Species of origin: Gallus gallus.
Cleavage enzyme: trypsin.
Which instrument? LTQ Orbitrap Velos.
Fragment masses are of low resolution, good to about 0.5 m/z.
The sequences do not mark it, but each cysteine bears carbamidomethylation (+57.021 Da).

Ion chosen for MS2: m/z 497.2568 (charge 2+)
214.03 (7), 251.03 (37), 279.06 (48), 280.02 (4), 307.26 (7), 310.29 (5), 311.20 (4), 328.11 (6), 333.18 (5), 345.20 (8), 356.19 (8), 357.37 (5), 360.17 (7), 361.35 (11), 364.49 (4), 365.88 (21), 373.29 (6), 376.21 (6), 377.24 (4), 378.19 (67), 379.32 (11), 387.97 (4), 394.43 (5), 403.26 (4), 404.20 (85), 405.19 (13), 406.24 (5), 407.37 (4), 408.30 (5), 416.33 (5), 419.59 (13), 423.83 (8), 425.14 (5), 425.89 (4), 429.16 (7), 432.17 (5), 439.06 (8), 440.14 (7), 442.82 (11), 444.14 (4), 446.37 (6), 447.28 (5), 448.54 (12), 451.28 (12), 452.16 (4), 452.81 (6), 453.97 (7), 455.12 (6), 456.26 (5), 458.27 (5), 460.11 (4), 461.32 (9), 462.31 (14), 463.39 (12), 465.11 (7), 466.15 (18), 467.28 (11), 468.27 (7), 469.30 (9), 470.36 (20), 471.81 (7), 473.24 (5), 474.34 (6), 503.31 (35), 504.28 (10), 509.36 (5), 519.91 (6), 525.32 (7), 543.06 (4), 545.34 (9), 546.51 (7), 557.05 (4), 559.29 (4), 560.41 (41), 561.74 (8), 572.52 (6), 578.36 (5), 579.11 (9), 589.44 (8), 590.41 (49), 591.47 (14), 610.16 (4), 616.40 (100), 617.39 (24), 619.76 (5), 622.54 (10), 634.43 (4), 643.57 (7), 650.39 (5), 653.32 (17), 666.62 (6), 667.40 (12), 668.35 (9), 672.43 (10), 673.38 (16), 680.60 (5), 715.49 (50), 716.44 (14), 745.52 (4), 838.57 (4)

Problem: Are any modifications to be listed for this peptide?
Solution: No, none to report.

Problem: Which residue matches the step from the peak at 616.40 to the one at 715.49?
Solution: The peaks are 99.09 apart, matching valine (V) with residue mass 99.07.

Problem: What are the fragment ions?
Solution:
m/z 307.26: y2 +CK
m/z 404.20: y3 +P
m/z 503.31: y4 +V
m/z 616.40: y5 +L
m/z 715.49: y6 +V
m/z 279.06: b2 +DY
m/z 378.19: b3 +V
m/z 590.41: b5 +LV
m/z 360.17: b3-H2O
m/z 473.24: b4-H2O
m/z 251.03: a2
m/z 379.32: b3 13C
m/z 405.19: y3 13C
m/z 504.28: y4 13C
m/z 591.47: b5 13C
m/z 617.39: y5 13C
m/z 716.44: y6 13C

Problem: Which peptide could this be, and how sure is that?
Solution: DYVLVPCK
Confidence in the match: 99%

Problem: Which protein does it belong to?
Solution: Protein TENP (TENP, O42273), residues 425 to 432 (not unique: other genes encoding it, 2).

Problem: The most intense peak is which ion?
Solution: m/z: 616.40 | Ion: y5 | Description: the last 5 residues (LVPCK), charge 1+

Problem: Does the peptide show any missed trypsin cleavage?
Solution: None present.